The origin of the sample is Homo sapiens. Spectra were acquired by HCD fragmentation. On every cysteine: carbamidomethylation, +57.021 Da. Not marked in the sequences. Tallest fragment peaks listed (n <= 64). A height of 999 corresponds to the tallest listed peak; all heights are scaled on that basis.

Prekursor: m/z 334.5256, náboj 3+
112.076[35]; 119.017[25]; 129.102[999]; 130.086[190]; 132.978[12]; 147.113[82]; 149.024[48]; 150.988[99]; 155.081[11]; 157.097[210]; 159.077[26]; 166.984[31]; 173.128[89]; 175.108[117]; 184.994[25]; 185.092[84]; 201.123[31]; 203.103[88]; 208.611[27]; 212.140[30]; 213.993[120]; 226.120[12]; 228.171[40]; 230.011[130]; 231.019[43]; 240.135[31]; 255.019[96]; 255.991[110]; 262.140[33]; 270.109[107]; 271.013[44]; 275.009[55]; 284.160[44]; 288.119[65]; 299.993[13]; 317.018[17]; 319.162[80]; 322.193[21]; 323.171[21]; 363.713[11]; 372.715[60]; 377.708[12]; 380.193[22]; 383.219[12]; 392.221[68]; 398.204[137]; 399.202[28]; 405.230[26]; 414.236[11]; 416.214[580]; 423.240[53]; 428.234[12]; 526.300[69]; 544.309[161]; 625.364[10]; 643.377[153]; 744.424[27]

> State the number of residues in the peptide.
A total of 10 residues.

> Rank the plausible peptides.
GVTTVKPGDK, 99%

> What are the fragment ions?
129.102 -> a2, 130.086 -> y1-NH3, 147.113 -> y1, 155.081 -> internal-PG, 157.097 -> b2, 173.128 -> internal-VT-CO, 175.108 -> internal-TT-CO, 185.092 -> internal-TT-H2O, 201.123 -> internal-VT, 203.103 -> internal-TT, 208.611 -> y4 2+, 228.171 -> internal-VK, 240.135 -> b3-H2O, 262.140 -> y2, 270.109 -> internal-PGD, 319.162 -> y3, 322.193 -> y6 2+, 363.713 -> y7-H2O 2+, 372.715 -> y7 2+, 398.204 -> y4-H2O, 414.236 -> y8-H2O 2+, 416.214 -> y4, 423.240 -> y8 2+, 428.234 -> b9 2+, 526.300 -> y5-H2O, 544.309 -> y5, 625.364 -> y6-H2O, 643.377 -> y6, 744.424 -> y7

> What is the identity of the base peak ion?
Ion: a2. m/z: 129.102. Corresponds to the first 2 residues (GV), charge 1+, minus CO.